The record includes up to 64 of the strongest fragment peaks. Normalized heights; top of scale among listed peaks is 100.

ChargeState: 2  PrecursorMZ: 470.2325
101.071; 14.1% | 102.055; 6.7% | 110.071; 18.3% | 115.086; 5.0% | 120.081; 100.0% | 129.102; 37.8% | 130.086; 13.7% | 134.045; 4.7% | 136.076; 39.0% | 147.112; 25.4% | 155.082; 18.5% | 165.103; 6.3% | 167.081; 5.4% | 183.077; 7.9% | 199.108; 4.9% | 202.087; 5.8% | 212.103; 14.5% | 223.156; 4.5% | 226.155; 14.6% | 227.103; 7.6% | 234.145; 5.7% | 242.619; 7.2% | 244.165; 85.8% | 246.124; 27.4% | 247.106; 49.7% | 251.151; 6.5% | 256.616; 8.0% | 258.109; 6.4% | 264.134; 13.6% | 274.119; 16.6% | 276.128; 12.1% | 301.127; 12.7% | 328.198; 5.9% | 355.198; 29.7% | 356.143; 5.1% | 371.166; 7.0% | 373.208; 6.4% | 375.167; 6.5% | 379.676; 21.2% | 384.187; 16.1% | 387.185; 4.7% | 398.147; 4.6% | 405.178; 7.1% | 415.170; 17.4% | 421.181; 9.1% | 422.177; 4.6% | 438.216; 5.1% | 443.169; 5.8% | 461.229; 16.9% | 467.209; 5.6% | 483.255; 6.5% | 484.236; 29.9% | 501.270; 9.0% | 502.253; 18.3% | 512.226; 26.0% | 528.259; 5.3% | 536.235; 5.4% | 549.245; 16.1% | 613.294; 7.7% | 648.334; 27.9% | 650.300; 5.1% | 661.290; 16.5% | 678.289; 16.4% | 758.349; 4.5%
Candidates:
  QYFQEPK, 0.99
Monoisotopic mass: 938.4498 Da
Precursor error: +0.7 ppm
Protein: oligopeptidase A (prlC, Q1LP49)
Marked peaks:
| m/z | ion |
|---|---|
| 101.071 | a1 |
| 102.055 | imm E |
| 120.081 | imm F |
| 129.102 | y1-H2O |
| 130.086 | y1-NH3 |
| 136.076 | imm Y |
| 147.112 | y1 |
| 199.108 | internal EP-CO |
| 226.155 | y2-H2O |
| 227.103 | internal EP |
| 244.165 | y2 |
| 258.109 | internal QE |
| 264.134 | a2 |
| 274.119 | b2-H2O |
| 355.198 | y3-H2O |
| 373.208 | y3 |
| 405.178 | internal FQE |
| 461.229 | parent-H2O(2+) |
| 483.255 | y4-H2O |
| 484.236 | y4-NH3 |
| 501.270 | y4 |
| 549.245 | b4-H2O |
| 648.334 | y5 |
| 678.289 | b5-H2O |

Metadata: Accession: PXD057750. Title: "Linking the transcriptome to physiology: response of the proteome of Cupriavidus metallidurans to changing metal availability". In terms of species, the sample is from Cupriavidus metallidurans CH34. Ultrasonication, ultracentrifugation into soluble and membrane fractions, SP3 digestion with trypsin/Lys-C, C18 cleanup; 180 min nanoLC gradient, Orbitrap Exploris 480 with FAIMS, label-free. Sample conditions: medium: Tris-buffered mineral salt medium with sodium gluconate. Enzyme: trypsin. Fragmentation was carried out by HCD, with Orbitrap Exploris 480 as the instrument.